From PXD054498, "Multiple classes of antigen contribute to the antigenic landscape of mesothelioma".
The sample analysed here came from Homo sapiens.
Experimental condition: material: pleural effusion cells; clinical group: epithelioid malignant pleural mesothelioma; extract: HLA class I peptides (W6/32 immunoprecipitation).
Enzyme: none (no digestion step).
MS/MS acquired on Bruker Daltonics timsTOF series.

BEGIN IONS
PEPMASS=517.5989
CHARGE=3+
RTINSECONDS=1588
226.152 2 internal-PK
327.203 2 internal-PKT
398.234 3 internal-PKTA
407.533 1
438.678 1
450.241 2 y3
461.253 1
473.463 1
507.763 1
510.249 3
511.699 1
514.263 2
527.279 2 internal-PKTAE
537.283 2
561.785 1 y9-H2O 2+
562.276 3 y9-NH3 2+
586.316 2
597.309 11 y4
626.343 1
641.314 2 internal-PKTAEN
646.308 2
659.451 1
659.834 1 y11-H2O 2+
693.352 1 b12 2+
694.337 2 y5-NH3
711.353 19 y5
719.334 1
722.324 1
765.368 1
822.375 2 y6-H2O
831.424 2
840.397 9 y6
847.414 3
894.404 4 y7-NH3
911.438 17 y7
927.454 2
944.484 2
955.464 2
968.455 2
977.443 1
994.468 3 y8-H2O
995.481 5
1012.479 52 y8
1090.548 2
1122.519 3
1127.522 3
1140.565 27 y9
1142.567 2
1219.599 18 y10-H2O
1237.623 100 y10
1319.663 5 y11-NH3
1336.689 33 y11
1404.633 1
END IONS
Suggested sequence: DVVPKTAENFRQF (confidence 99%)
Mods: none
Theoretical neutral mass: 1549.7889 Da
Bond coverage: 10 of 12
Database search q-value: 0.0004
Species: Homo sapiens
Observed mass: 1549.775 Da
Order taken from the database: D1-V2, R11-Q12